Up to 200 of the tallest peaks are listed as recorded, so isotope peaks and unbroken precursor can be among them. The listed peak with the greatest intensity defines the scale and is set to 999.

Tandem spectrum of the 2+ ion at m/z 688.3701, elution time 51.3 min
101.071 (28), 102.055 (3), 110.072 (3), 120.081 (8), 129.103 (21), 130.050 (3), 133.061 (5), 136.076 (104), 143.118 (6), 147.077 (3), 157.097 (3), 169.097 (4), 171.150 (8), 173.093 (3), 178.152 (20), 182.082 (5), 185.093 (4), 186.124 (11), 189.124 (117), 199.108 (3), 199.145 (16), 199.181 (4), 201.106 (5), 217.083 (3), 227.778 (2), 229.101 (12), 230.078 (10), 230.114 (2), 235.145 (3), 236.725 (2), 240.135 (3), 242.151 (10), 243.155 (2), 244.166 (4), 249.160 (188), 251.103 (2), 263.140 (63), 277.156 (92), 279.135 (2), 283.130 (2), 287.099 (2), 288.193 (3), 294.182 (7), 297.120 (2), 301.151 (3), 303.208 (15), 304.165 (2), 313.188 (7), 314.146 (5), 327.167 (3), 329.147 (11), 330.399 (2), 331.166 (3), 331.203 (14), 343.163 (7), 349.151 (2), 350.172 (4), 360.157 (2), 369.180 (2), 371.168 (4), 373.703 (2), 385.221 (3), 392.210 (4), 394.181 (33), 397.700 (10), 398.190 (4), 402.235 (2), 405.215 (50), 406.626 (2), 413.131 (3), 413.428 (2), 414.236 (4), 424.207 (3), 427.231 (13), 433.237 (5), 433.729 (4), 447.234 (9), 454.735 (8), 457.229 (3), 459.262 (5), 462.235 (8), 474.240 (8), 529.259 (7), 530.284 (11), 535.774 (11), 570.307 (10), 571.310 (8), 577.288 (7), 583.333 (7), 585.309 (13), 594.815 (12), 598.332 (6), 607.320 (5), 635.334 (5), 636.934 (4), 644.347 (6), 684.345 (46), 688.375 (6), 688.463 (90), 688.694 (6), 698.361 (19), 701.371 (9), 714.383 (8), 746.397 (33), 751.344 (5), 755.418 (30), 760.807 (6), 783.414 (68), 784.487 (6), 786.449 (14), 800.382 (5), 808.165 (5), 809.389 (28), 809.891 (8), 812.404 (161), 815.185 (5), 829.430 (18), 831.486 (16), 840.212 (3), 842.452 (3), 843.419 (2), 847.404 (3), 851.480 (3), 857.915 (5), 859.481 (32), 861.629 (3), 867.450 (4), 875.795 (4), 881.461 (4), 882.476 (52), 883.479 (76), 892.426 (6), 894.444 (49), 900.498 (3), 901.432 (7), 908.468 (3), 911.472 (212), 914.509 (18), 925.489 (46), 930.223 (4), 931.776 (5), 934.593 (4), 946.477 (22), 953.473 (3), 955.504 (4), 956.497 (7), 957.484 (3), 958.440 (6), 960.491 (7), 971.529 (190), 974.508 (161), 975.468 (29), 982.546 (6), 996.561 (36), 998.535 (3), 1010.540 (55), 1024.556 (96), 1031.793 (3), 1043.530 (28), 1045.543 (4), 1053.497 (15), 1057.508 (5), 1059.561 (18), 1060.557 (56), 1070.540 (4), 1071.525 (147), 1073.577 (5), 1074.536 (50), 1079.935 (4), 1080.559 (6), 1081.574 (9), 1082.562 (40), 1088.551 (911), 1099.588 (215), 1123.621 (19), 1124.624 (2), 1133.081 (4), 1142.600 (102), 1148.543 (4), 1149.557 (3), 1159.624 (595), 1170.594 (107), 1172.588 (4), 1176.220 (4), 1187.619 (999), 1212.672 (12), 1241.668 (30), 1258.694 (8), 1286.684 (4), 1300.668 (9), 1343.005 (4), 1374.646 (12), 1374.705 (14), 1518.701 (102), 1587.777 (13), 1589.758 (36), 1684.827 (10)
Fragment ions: 189.124 = y2, 288.193 = y3, 402.235 = y4, 786.449 = y7, 914.509 = y8, 971.529 = y9, 1099.588 = y10, 1212.672 = y11, 277.156 = b2, 405.215 = b3, 462.235 = b4, 746.397 = b6, 373.703 = b6²⁺, 859.481 = b7, 974.508 = b8, 1088.551 = b9, 1187.619 = b10, 1286.684 = b11, 1081.574 = y10-H2O, 1082.562 = y10-NH3, 598.332 = y11-NH3²⁺, 842.452 = b7-NH3, 956.497 = b8-H2O, 957.484 = b8-NH3, 1070.540 = b9-H2O, 1071.525 = b9-NH3, 535.774 = b9-H2O²⁺, 1170.594 = b10-NH3, 585.309 = b10-H2O²⁺, 635.334 = b11-NH3²⁺, 249.160 = a2, 831.486 = a7, 1060.557 = a9, 1159.624 = a10, 1258.694 = a11, 688.375 = prec²⁺, 171.150 = internal VV-CO, 199.145 = internal VV, 230.078 = internal DN, 242.151 = internal LQ, 313.188 = internal NVV, 314.146 = internal QGQ, 329.147 = internal DNV, 343.163 = internal LDN, 385.221 = internal RLD, 427.231 = internal LQGQ, 101.071 = Imm-Q, 136.076 = Imm-Y, 243.155 = internal LQ iso1
Peptide: YLQGQRLDNVVA (prob. 99%)
Modified residues: none | Error: +0.1 ppm | Bonds covered: 11 of 11 | Observed mass: 1374.726 Da

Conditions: Derived from Homo sapiens. Sample conditions: strain: ECN90 beta-cell line; material: pancreatic beta cells; treatment: interferon-alpha; fraction: odd HPLC fractions pool. Data were acquired on peptides that had not been treated with a protease. The peptides were measured on Q Exactive HF.